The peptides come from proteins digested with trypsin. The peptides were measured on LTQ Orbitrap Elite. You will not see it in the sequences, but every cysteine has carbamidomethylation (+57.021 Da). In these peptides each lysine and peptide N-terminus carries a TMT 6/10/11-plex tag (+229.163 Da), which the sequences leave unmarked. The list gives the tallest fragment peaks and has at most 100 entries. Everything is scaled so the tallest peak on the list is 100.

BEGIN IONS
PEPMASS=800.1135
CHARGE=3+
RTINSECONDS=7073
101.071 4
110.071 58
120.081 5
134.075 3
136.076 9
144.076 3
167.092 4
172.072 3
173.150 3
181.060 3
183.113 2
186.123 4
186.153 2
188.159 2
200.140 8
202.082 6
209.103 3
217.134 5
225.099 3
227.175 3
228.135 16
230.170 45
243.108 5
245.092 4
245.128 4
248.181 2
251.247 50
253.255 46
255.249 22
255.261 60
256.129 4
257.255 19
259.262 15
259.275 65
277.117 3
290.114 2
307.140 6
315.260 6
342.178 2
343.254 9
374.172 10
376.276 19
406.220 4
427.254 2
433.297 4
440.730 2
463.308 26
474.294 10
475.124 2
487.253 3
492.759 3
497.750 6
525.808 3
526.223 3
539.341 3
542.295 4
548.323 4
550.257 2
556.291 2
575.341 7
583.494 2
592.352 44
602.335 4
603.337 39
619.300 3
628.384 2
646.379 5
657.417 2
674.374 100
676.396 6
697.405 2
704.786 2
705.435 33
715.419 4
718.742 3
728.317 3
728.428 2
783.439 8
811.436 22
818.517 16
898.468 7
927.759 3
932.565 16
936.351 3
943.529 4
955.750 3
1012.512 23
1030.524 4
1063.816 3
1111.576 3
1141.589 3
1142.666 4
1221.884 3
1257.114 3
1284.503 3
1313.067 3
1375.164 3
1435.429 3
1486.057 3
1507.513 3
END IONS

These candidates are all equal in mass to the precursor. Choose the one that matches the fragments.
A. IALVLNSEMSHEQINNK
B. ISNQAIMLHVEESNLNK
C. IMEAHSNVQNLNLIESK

Choose C, IMEAHSNVQNLNLIESK.

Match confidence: almost certain, 99%
Peaks accounted for: 101.07: Q immonium, 110.07: H immonium, 200.14: internal VQ-CO, 202.08: internal SN, 209.10: internal AH, 225.10: internal HS, 227.18: internal LI, 228.14: internal VQ, 230.17: tag ion, 243.11: internal QN, 315.26: a1, 342.18: internal NVQ, 343.25: b1, 376.28: y1, 406.22: b5 2+, 440.73: b6-H2O 2+, 463.31: y2, 474.29: b2, 497.75: b7-H2O 2+, 556.29: b8 2+, 575.34: a3, 592.35: y3, 603.34: b3, 646.38: a4, 674.37: b4, 705.44: y4, 783.44: a5, 811.44: b5, 818.52: y5, 898.47: b6, 932.57: y6, 1012.51: b7, 1111.58: b8, 1142.67: y8-NH3